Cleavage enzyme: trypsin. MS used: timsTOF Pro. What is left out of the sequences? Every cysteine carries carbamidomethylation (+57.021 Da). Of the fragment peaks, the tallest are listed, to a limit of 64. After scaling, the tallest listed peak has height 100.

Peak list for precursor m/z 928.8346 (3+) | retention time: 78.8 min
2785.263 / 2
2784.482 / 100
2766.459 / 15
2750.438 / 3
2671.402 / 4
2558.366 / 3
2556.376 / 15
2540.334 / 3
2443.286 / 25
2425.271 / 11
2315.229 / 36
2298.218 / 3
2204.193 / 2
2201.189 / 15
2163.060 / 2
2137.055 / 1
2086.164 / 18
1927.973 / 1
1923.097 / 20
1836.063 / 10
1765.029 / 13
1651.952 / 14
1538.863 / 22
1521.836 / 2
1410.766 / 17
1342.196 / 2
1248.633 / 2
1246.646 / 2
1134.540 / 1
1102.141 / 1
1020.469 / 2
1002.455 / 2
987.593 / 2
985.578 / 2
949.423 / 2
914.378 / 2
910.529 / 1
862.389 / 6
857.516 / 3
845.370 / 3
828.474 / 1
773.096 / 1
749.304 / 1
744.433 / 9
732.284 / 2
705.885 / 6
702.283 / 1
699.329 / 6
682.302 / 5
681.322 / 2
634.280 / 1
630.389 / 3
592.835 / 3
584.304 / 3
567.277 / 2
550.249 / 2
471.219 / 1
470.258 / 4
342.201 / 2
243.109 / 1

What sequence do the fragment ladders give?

The neutral mass calculated from the precursor m/z 928.8346 and charge 3+ is 2783.482 Da.

y series from the C-terminal end, starting value H2O + H+ (19.018):
y? 630.389: +611.371 = an unresolved gap
y? 744.433: +114.044 = N
y? 857.516: +113.083 = L/I
y? 985.578: +128.062 = Q
y? 1410.766: +425.188 = an unresolved gap
y? 1538.863: +128.097 = K
y? 1651.952: +113.089 = L/I
y? 1765.029: +113.077 = L/I
y? 1836.063: +71.034 = A
y? 1923.097: +87.034 = S
y? 2086.164: +163.067 = Y
y? 2201.189: +115.025 = D
y? 2315.229: +114.040 = N
y? 2443.286: +128.057 = Q
y? 2556.376: +113.090 = L/I
y? 2671.402: +115.026 = D
Mass difference, last y ion to MH+: 113.09 = L/I

b ladder (N-terminus first), start = proton (1.007):
b? 342.201: +341.194 = an unresolved gap
b? 470.258: +128.057 = Q
b? 584.304: +114.046 = N
b? 699.329: +115.025 = D
b? 862.389: +163.060 = Y
b? 949.423: +87.034 = S
b? 1020.469: +71.046 = A
b? 1927.973: +907.504 = an unresolved gap

What the steps support is LDLQNDYSALLK{425.188}QLN{611.371}; they leave the rest open. Mass does not tell L from I, so L stands for either.

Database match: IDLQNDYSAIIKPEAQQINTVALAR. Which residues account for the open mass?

The gap of 425.188 is PEAQ, calculated 425.191.
The gap of 611.371 is TVALAR, calculated 611.375.
Whole peptide: calculated 2783.482 Da, measured 2783.482.

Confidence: very strong
Peaks accounted for:
- 630.39: y6
- 744.43: y7
- 857.52: y8
- 985.58: y9
- 592.84: y11²⁺
- 1410.77: y13
- 705.89: y13²⁺
- 1538.86: y14
- 1651.95: y15
- 1765.03: y16
- 1836.06: y17
- 1923.10: y18
- 2086.16: y19
- 2201.19: y20
- 2315.23: y21
- 2443.29: y22
- 2556.38: y23
- 2671.40: y24
- 342.20: b3
- 470.26: b4
- 584.30: b5
- 699.33: b6
- 862.39: b7
- 949.42: b8
- 1020.47: b9
- 1927.97: b17
- 1521.84: y14-NH3
- 2298.22: y21-NH3
- 2425.27: y22-H2O
- 567.28: b5-NH3
- 681.32: b6-H2O
- 682.30: b6-NH3
- 845.37: b7-NH3
- 1002.46: b9-H2O
- 2784.48: prec
- 243.11: internal QN
- 471.22: internal DLQN